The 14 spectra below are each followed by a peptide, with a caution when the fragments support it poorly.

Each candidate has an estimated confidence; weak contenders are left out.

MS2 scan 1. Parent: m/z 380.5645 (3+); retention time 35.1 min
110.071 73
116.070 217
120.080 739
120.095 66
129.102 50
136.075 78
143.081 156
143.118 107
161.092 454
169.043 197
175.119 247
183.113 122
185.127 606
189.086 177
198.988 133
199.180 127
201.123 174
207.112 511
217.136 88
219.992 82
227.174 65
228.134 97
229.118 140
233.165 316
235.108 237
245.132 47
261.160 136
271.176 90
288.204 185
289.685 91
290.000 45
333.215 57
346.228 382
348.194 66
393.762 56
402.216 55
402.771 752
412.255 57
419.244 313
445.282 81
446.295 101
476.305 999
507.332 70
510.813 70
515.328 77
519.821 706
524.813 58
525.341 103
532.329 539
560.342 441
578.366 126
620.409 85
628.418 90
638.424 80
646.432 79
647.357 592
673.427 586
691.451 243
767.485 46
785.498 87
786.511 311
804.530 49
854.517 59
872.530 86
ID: TSFLLNLR[Label:13C(6)15N(4)]R[Label:13C(6)15N(4)] - firm, 99%
Explained peaks: F immonium = 120.080, a2 = 161.092, y1 = 185.127, b2 = 189.086, internal-LL-CO = 199.180, internal-SF-CO = 207.112, internal-LL = 227.174, internal-LN = 228.134, internal-FL-CO = 233.165, internal-SF = 235.108, internal-FL = 261.160, y4²⁺ = 289.685, y5²⁺ = 346.228, internal-SFL = 348.194, y6²⁺ = 402.771, y7²⁺ = 476.305, internal-LNLR[Label:13C(6)15N(4)] = 507.332, y8-H2O²⁺ = 510.813, y8²⁺ = 519.821, y4 = 578.366, y5 = 691.451, y6 = 804.530

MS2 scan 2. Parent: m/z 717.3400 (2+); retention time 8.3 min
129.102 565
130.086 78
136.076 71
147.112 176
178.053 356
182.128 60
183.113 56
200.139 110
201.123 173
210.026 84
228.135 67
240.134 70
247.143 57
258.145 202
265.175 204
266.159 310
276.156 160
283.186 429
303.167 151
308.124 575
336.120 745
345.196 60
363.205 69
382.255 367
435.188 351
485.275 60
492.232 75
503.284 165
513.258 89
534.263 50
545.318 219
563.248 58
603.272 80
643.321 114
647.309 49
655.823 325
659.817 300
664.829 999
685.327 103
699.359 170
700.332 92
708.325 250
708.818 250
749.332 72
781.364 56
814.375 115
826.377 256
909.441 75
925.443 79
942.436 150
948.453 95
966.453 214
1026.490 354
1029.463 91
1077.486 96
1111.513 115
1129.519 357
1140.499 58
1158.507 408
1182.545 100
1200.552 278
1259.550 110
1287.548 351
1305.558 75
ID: KAYGGAYDVM[Carbamidomethyl]SSK - fair, 75%
Explained peaks: y1-H2O = 129.102, y1-NH3 = 130.086, Y immonium = 136.076, y1 = 147.112, b2-H2O = 182.128, b2-NH3 = 183.113, b2 = 200.139, y3-H2O = 303.167, b3-H2O = 345.196, b3 = 363.205, y7-NH3²⁺ = 435.188, precursor-H2O²⁺ = 708.325, precursor-NH3²⁺ = 708.818, b8 = 826.377, b9 = 925.443, b11-H2O = 1182.545, b11 = 1200.552, b12 = 1287.548, y12 = 1305.558

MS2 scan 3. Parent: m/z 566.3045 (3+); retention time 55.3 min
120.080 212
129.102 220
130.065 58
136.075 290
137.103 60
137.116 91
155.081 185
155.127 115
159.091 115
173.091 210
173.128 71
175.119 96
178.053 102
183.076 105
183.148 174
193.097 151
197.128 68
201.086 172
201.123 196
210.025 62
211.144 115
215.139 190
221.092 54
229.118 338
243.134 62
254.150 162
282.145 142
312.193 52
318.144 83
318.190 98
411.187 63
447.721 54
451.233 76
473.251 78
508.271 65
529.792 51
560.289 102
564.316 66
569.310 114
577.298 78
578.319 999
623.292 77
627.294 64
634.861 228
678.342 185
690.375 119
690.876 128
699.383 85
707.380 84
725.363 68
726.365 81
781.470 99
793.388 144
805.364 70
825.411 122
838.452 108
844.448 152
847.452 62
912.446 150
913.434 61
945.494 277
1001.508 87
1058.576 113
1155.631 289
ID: EAVELPLTHFELYK[Label:13C(6)15N(2)] - firm, 99%
Explained peaks: F immonium = 120.080, Y immonium = 136.075, y1-H2O = 137.116, y1 = 155.127, a2 = 173.091, b2-H2O = 183.076, internal-LP-CO = 183.148, internal-LT-H2O = 197.128, b2 = 201.086, internal-VE-CO = 201.123, internal-LP = 211.144, internal-LT = 215.139, internal-VE = 229.118, internal-EL = 243.134, b3-H2O = 282.145, internal-PLT = 312.193, y2 = 318.190, b4-H2O = 411.187, y7²⁺ = 473.251, y8²⁺ = 529.792, b10-H2O²⁺ = 560.289, y9²⁺ = 578.319, y10²⁺ = 634.861, b12²⁺ = 690.375, y11-NH3²⁺ = 690.876, y11²⁺ = 699.383, y5 = 707.380, internal-PLTHFE = 725.363, y6 = 844.448, y7 = 945.494, y8 = 1058.576, y9 = 1155.631

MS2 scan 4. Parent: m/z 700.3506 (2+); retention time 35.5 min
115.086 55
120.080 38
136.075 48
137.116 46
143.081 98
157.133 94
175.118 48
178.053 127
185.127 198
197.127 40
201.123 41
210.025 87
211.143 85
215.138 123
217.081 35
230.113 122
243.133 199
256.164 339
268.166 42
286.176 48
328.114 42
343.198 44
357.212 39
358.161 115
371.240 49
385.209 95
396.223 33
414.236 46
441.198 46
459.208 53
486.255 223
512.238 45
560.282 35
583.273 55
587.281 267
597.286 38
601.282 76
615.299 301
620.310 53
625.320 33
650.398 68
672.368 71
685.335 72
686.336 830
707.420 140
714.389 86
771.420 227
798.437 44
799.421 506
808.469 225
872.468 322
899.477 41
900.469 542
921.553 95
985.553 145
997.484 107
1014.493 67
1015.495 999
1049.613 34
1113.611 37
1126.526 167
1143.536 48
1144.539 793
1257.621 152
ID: AALEDTLAETEAR[Label:13C(6)15N(4)] - firm, 99%
Explained peaks: a2 = 115.086, b2 = 143.081, y1 = 185.127, internal-TL-H2O = 197.127, internal-TL = 215.138, internal-DT = 217.081, internal-LE = 243.133, b3 = 256.164, internal-TLA-H2O = 268.166, internal-TLA = 286.176, a4 = 357.212, internal-LED = 358.161, b4 = 385.209, internal-LEDT = 459.208, y4 = 486.255, b6-H2O = 583.273, y5-H2O = 597.286, b6 = 601.282, y5 = 615.299, y11-H2O²⁺ = 620.310, y6 = 686.336, y7 = 799.421, y8 = 900.469, b10-H2O = 997.484, b10 = 1015.495, b11-H2O = 1126.526, b11 = 1144.539, y11 = 1257.621

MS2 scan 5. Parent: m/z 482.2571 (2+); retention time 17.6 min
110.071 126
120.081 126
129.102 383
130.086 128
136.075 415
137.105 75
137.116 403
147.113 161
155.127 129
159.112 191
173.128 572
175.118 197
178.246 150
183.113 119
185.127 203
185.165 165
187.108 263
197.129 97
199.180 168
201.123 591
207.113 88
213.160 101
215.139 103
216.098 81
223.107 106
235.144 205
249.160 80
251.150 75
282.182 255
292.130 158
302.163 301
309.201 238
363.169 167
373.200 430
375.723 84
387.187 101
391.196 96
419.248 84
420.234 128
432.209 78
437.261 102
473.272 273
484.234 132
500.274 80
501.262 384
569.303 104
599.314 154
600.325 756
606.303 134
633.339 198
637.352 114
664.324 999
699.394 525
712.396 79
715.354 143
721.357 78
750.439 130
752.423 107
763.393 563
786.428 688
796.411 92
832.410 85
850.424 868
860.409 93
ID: LSVYQAM[Oxidation]K[Label:13C(6)15N(2)] - firm, 99%
Explained peaks: Y immonium = 136.075, y1-H2O = 137.116, y1 = 155.127, internal-SV-CO = 159.112, a2 = 173.128, b2-H2O = 183.113, internal-SV = 187.108, b2 = 201.123, b3-H2O = 282.182, internal-YQ = 292.130, y2 = 302.163, y3-CH4SO = 309.201, internal-YQA = 363.169, y3 = 373.200, internal-VYQ = 391.196, y4-CH4SO = 437.261, y4-NH3 = 484.234, y4 = 501.262, y5-CH4SO = 600.325, y5 = 664.324, y6-CH4SO = 699.394, y6 = 763.393, y7-CH4SO = 786.428, y7-H2O = 832.410, y7 = 850.424

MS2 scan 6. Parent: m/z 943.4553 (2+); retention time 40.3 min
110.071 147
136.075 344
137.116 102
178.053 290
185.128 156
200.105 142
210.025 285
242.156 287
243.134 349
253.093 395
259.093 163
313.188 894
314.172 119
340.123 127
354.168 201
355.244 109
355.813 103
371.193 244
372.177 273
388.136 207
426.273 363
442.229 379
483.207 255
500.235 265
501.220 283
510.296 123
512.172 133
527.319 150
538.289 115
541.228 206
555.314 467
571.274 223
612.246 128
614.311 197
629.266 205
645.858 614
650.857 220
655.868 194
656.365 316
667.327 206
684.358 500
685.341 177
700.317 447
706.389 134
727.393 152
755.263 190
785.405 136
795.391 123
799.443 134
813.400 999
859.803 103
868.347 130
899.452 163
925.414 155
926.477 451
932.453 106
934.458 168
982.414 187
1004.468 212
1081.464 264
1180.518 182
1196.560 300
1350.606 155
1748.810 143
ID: HDSGDQDINVVSTYISK[Label:13C(6)15N(2)] - firm, 99%
Explained peaks: H immonium = 110.071, Y immonium = 136.075, y1-H2O = 137.116, y2 = 242.156, b2 = 253.093, b3 = 340.123, y3 = 355.244, b5 = 512.172, b10²⁺ = 541.228, y6 = 706.389, b7 = 755.263, b8 = 868.347, precursor-H2O²⁺ = 934.458, b10 = 1081.464, b11 = 1180.518, b13-H2O = 1350.606, y16 = 1748.810

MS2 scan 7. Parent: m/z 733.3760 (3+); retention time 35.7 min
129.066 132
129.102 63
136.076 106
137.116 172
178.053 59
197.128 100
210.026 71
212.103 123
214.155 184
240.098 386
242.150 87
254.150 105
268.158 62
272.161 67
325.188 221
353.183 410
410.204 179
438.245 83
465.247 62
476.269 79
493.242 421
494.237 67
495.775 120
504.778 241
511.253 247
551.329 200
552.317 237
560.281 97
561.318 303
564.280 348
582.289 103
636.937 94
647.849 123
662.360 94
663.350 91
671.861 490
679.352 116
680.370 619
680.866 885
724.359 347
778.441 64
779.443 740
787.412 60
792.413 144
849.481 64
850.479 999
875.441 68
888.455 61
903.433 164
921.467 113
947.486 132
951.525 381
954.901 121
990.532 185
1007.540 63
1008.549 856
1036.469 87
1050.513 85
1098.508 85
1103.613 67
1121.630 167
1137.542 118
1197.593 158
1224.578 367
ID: AVMTSIKQ[Deamidated]LSSEELEQFQK as its M+1 isotope - fair, 70% or AVMTSIKQLSSEELEQFQK as its M+2 isotope - speculative, 10%
Either deamidation, or the instrument picked a heavier isotope.
Explained peaks for the leading candidate: y1-H2O = 129.102, y5 = 679.352, y6 = 792.413, b16²⁺ = 888.455, y7 = 921.467, y8 = 1050.513, y9 = 1137.542, y10 = 1224.578

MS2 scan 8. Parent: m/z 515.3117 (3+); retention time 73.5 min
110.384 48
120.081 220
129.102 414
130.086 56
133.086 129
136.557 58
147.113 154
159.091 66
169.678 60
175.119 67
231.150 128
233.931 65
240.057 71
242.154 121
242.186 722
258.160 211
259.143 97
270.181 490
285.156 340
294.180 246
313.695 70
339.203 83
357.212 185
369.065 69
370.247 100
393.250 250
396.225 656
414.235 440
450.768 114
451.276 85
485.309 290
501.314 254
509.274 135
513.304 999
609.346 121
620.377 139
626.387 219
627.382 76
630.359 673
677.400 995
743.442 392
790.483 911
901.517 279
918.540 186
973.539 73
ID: [Carbamidomethyl]-VISGVLQLGNIVFK - fair, 75%
Explained peaks: F immonium = 120.081, a1 = 129.102, y1-NH3 = 130.086, y1 = 147.113, a2 = 242.186, b2 = 270.181, internal-LGN = 285.156, y2 = 294.180, y6²⁺ = 339.203, b3 = 357.212, y3 = 393.250, b4-H2O = 396.225, b4 = 414.235, a5 = 485.309, b5 = 513.304, y5 = 620.377, b6 = 626.387, y6 = 677.400, y7 = 790.483, y8-NH3 = 901.517, y8 = 918.540

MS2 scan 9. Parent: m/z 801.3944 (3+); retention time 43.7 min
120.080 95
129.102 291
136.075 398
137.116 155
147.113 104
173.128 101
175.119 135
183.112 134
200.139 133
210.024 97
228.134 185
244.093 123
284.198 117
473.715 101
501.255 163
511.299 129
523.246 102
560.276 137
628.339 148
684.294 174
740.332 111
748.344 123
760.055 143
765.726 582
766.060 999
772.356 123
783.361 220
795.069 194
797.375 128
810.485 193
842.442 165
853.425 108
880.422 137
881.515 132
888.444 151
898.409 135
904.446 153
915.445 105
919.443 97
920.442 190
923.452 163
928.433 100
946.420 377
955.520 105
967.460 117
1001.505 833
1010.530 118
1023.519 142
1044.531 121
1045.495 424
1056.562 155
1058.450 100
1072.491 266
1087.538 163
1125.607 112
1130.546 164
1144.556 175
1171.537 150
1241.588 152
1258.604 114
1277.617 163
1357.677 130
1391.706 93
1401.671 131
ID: K[Label:13C(6)15N(2)]DGSC[Carbamidomethyl]GVAYVVQEPGDYEVSVK[Label:13C(6)15N(2)] - good, 90%
Explained peaks: Y immonium = 136.075, y1-H2O = 137.116, internal-GVA = 228.134, b9²⁺ = 473.715, y9²⁺ = 501.255, b10²⁺ = 523.246, b8 = 783.361, y8 = 904.446, y17-NH3²⁺ = 915.445, b9 = 946.420, y9 = 1001.505, b10 = 1045.495, y10 = 1130.546, b11 = 1144.556, y11-NH3 = 1241.588, y11 = 1258.604, y12 = 1357.677, b13 = 1401.671

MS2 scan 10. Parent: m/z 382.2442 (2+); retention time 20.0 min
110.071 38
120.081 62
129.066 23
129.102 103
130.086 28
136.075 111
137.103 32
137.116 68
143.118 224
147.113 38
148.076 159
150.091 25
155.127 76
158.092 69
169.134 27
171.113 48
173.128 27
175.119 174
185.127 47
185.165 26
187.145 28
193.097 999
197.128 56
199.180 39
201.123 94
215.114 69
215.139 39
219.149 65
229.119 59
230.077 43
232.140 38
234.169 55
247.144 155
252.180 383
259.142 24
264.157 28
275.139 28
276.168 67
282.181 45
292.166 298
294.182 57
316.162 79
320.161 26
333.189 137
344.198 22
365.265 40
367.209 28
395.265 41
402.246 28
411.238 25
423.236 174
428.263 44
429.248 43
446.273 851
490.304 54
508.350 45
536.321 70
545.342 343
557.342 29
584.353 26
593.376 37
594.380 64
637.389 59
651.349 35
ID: AVEVLPK[Label:13C(6)15N(2)] - tentative, 55%
Explained peaks: y1-H2O = 137.116, a2 = 143.118, y1 = 155.127, b2 = 171.113, y2-H2O = 234.169, y2 = 252.180, y3 = 365.265, y5 = 593.376

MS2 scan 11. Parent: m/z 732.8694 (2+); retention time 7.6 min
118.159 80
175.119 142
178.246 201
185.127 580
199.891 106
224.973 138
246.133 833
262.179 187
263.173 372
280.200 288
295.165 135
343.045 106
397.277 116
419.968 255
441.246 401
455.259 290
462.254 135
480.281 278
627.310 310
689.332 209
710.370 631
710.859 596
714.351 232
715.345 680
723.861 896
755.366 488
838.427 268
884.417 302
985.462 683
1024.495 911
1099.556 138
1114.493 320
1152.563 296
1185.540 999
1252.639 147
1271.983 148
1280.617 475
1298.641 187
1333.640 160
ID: LR[Label:13C(6)15N(4)]AETEQGEQQR[Label:13C(6)15N(4)] - firm, 99%
Explained peaks: y1 = 185.127, b2-NH3 = 263.173, b2 = 280.200, y3 = 441.246, b4 = 480.281, y5 = 627.310, b6 = 710.370, precursor-H2O²⁺ = 723.861, y6 = 755.366, b7 = 838.427, y7 = 884.417, y8 = 985.462, b9 = 1024.495, y9 = 1114.493, b10 = 1152.563, y10 = 1185.540, b11 = 1280.617, y11-H2O = 1333.640

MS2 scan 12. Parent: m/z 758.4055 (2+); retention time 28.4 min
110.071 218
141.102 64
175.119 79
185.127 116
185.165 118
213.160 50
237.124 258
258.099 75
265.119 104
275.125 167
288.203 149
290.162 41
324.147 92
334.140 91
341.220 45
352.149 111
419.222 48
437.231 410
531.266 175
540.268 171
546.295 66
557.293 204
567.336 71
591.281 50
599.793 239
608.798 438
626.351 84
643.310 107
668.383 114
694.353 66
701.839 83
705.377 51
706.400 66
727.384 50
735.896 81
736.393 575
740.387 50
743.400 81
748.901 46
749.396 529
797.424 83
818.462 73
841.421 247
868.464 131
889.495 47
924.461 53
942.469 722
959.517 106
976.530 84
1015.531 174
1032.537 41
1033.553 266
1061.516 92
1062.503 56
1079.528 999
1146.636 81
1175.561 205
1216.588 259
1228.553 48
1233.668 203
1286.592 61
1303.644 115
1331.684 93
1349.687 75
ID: TYSLGSALR[Label:13C(6)15N(4)]PSTSR[Label:13C(6)15N(4)] - tentative, 45%
Explained peaks: y1 = 185.127, a2 = 237.124, b2 = 265.119, b3-H2O = 334.140, b3 = 352.149, y5-NH3 = 540.268, y5 = 557.293, b6-H2O = 591.281, y12²⁺ = 626.351, precursor-H2O²⁺ = 749.396, b9 = 959.517, y12-H2O = 1233.668, b13 = 1331.684

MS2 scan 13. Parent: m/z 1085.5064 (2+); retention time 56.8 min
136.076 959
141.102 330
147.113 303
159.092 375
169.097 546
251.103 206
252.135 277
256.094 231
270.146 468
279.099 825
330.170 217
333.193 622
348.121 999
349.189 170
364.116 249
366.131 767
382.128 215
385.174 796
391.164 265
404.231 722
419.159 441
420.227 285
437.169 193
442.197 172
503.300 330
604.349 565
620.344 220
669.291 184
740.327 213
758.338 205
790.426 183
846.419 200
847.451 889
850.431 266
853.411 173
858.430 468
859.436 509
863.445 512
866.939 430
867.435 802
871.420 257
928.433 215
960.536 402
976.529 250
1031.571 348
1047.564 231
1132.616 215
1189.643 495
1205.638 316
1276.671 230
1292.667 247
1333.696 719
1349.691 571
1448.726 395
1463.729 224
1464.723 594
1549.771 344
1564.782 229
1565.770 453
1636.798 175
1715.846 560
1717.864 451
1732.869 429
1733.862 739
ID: YDSAP[Oxidation]ATDGSGTALGWTVAWK - tentative, 40% or YDSAPATDGSGTALGW[Oxidation]TVAWK - speculative, 15%
Positional isomers that this scan does not fully resolve.
Explained peaks for the leading candidate: Y immonium = 136.076, y1 = 147.113, W immonium = 159.092, a2 = 251.103, b2 = 279.099, y2 = 333.193, b3-H2O = 348.121, b3 = 366.131, y3 = 404.231, b4-H2O = 419.159, b4 = 437.169, y4 = 503.300, y5 = 604.349, y6 = 790.426, y7 = 847.451, y17-H2O²⁺ = 858.430, y17²⁺ = 867.435, y8 = 960.536, y9 = 1031.571, y10 = 1132.616, y11 = 1189.643, y12 = 1276.671, y13 = 1333.696, y14 = 1448.726, y15 = 1549.771, y17-H2O = 1715.846, y17 = 1733.862

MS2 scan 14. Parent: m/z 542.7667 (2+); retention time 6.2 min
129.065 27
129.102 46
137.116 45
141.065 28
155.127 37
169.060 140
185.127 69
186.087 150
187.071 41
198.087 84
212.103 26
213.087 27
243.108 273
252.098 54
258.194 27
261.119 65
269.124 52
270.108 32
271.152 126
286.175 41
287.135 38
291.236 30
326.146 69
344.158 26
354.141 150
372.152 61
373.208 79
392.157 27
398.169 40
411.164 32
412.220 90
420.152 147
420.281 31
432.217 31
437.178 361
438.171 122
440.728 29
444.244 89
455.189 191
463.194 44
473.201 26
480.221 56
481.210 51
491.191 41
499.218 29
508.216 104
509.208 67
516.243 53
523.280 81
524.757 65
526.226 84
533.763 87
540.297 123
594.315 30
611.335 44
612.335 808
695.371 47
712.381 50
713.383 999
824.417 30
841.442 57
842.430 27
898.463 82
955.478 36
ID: EGGQTAPASTR[Label:13C(6)15N(4)] - firm, 99%
Explained peaks: b2-H2O = 169.060, y1 = 185.127, internal-GQ = 186.087, b2 = 187.071, internal-GGQ = 243.108, internal-GQT-H2O = 269.124, y5²⁺ = 271.152, y2 = 286.175, internal-GQT = 287.135, a4 = 344.158, b4-H2O = 354.141, b4 = 372.152, y3 = 373.208, y8-H2O²⁺ = 412.220, y9-H2O²⁺ = 440.728, y4 = 444.244, b5-H2O = 455.189, b5 = 473.201, b6-H2O = 526.226, precursor-H2O²⁺ = 533.763, y6 = 612.335, y7-H2O = 695.371, y7 = 713.383, y8-NH3 = 824.417, y8 = 841.442, y9 = 898.463, y10 = 955.478

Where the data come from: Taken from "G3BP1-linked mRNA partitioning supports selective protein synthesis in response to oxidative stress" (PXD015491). organism=Homo sapiens. The study asks how the stress granule nucleator G3BP1 partitions mRNAs and proteins under arsenite-induced oxidative stress in prostate cancer PC-3 cells. For proteomics, APEX proximity labelling compared heavy SILAC cells expressing APEX-G3BP1 with light SILAC cells expressing empty APEX vector, with or without arsenite. Biotinylated proteins were pulled down with streptavidin and the light and heavy samples were mixed per run. Conditions of this sample: strain: PC-3; material: cells; extract: streptavidin pull-down of APEX-biotinylated proteins; silac mix: light empty-vector APEX control and heavy APEX-G3BP1. The peptides come from proteins digested with trypsin. Data were collected with HCD fragmentation on Orbitrap Fusion Lumos.